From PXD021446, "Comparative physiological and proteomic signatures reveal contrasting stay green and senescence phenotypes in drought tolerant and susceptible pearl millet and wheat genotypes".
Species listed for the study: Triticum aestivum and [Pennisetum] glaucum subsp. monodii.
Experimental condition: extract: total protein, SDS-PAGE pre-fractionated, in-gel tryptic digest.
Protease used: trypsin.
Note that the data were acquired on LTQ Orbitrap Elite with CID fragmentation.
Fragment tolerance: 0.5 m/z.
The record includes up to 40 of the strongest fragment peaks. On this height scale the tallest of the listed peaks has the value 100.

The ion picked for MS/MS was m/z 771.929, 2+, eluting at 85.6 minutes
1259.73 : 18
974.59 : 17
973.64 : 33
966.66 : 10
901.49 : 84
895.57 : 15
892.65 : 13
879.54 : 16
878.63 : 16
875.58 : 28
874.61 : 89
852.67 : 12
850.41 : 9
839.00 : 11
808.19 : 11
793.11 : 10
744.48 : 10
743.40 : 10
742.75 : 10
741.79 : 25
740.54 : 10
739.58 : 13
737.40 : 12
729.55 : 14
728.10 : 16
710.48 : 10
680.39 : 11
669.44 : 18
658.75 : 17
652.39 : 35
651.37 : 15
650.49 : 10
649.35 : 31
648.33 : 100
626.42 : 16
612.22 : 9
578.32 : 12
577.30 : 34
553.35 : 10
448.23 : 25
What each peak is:
| m/z | ion |
|---|---|
| 448.23 | y4 |
| 577.30 | y5 |
| 648.33 | y6 |
| 874.61 | y8 |
| 973.64 | y9 |
| 1259.73 | y11 |
| 669.44 | b6 |
| 895.57 | b8 |
| 966.66 | b9 |
| 743.40 | y7-H2O |
| 553.35 | b5-NH3 |
| 651.37 | b6-H2O |
| 652.39 | b6-NH3 |
| 878.63 | b8-NH3 |
| 578.32 | y5 M+1 |
| 649.35 | y6 M+1 |
| 875.58 | y8 M+1 |
| 974.59 | y9 M+1 |
Possible sequences:
* LAVDK(carb)VILAESADR	weak, 40%
* anything else	weak, 60%
Neutral mass: 1541.843 Da